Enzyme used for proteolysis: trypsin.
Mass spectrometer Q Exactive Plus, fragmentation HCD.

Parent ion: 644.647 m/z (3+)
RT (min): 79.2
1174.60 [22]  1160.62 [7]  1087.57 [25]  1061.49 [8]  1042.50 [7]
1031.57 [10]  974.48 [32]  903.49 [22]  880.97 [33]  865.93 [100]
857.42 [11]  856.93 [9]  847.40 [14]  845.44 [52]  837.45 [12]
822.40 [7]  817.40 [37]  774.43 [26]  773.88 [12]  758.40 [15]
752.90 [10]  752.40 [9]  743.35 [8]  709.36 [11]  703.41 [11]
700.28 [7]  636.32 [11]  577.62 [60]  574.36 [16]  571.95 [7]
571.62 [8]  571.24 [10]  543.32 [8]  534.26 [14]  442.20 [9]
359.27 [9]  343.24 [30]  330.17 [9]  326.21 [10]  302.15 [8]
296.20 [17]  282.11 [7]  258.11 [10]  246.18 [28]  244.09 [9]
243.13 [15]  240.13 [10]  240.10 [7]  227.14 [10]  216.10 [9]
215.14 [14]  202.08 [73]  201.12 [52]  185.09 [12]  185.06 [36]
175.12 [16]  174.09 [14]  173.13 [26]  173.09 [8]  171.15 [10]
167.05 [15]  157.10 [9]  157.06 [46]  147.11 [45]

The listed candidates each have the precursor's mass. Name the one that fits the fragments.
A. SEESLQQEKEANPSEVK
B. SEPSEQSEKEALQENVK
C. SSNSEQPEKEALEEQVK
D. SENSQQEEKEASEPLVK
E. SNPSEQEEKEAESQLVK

Pick E, SNPSEQEEKEAESQLVK.

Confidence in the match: secure, 99%
Peaks accounted for: 865.93 y15 2+; 202.08 b2; 577.62 y15 3+; 147.11 y1; 817.40 y14 2+; 185.06 b2-NH3; 246.18 y2; 774.43 y7; 903.49 y8; 574.36 y5; 174.09 a2; 773.88 y13 2+; 185.09 internal PS; 857.42 y15-NH3 2+; 709.36 y12 2+; 636.32 y11-H2O 2+; 703.41 y6; 258.11 internal EQ; 571.24 b10-NH3 2+; 1031.57 y9; 442.20 internal PSEQ; 216.10 internal SQ; 157.10 internal PS-CO; 856.93 y15-H2O 2+; 359.27 y3; 240.10 internal EQ-H2O; 1160.62 y10; 700.28 internal PSEQEE; 282.11 b3-NH3